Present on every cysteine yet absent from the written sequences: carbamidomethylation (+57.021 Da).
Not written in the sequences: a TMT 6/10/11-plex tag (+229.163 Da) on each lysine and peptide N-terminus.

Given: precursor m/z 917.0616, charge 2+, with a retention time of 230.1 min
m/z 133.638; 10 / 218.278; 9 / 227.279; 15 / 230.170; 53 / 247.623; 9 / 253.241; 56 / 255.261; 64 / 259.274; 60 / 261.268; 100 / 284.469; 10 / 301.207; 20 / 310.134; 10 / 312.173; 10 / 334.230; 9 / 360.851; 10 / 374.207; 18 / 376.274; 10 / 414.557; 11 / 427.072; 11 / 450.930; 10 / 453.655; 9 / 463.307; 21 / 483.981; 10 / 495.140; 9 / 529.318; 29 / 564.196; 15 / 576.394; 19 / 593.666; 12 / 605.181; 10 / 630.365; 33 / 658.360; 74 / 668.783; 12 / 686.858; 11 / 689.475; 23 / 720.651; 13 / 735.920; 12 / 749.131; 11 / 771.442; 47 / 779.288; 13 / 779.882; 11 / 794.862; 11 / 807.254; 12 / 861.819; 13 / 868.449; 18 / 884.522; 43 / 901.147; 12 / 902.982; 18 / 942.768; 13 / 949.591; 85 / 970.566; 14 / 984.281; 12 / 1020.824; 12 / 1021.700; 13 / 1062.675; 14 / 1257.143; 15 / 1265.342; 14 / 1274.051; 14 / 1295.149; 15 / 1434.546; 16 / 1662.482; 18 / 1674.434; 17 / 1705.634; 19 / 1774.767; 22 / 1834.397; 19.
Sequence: ALDEILPYLLSK (prob. 99%)
Modifications: only the fixed ones; Theoretical neutral mass: 1832.1065 Da; Backbone bonds with an ion: 9 of 11; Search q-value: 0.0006; Protein: Stalled ribosome sensor GCN1-like HEAT repeats region domain-containing protein (MGAL_10B057936, A0A8B6CHQ8); Location: 419-430; Measured neutral mass: 1832.109 Da; Residues the ladder does not order: L2-D3, P7-Y8
Fragment matches: 376.274 -> y1, 463.307 -> y2, 576.394 -> y3, 689.475 -> y4, 949.591 -> y6, 1062.675 -> y7, 301.207 -> b1, 529.318 -> b3, 658.360 -> b4, 771.442 -> b5, 884.522 -> b6, 630.365 -> a4, 374.207 -> internal-LPY, 230.170 -> intact tag

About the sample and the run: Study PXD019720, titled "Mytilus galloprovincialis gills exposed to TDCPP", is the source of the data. This one is from Mytilus galloprovincialis. Recorded for this sample: run type: fraction series; material: gills; mixed conditions: control, solvent control (acetone) and TDCPP 10 µg/L at 7 and 28 days; extract: high pH reversed-phase peptide fraction; fraction: fraction 7. Enzymatic digestion was performed using trypsin. MS instrument: LTQ Orbitrap Elite.